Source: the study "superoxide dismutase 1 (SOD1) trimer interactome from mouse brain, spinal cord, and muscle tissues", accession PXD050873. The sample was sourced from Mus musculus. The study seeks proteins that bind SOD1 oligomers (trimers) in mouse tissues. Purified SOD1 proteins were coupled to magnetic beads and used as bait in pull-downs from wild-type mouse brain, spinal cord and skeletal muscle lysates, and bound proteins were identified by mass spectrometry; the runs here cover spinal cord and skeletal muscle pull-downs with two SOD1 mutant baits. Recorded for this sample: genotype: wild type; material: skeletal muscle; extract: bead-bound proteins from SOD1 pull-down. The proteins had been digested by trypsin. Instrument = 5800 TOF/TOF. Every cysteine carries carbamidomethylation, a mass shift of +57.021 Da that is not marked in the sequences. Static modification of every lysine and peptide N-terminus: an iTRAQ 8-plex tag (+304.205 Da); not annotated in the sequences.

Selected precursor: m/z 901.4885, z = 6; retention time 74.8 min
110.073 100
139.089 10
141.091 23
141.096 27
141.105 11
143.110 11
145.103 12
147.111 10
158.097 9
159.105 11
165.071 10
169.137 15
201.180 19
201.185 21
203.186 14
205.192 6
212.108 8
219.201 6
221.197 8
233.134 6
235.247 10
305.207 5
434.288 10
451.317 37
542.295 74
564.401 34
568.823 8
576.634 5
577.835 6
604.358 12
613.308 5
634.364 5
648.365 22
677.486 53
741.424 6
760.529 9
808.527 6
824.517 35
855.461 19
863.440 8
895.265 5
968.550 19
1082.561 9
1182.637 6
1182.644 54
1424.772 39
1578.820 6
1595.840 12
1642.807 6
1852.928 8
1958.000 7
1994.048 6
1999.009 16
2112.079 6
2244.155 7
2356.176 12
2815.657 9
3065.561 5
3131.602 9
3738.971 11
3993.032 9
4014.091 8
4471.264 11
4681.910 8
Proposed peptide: LGEHNIDVLEGNEQFINAAKIITHPNFNGNTLDNDIM(+15.99)LIK (leaning)
Peak labels:
110.073 → Imm-H
434.288 → y1-NH3+
451.317 → y1+
542.295 → b7++
564.401 → y2+
604.358 → b3+
648.365 → b9++
677.486 → y3+
741.424 → b4+
824.517 → y4+
855.461 → b5+
968.550 → b6+
1182.644 → b8+
1424.772 → b10+
1578.820 → b12-NH3+
1595.840 → b12+
1852.928 → b14+
3993.032 → b31-NH3+